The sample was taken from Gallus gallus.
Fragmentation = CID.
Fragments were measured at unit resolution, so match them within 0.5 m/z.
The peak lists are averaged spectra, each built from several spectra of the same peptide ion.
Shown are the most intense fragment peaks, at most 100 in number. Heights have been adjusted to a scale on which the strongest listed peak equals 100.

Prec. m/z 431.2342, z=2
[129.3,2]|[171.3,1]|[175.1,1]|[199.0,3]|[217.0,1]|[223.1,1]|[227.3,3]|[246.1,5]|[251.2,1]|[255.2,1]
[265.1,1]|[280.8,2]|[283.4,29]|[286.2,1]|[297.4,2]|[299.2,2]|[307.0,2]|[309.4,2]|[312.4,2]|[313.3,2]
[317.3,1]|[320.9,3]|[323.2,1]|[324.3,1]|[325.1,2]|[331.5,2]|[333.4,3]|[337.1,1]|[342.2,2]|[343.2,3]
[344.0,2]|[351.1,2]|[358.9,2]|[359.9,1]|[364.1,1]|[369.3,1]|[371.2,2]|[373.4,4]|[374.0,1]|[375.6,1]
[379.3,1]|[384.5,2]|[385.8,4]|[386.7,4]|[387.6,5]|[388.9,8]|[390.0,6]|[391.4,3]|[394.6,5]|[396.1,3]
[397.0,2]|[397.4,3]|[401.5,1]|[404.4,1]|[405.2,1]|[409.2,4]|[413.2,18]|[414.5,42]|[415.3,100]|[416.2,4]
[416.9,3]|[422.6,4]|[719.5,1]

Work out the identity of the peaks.
y2 +AR 246.1; b2 +VV 199.0; b4 +LC 415.3; b4 M+1 416.2

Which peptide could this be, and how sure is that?
VVLCGGSAR
Certainty: 95%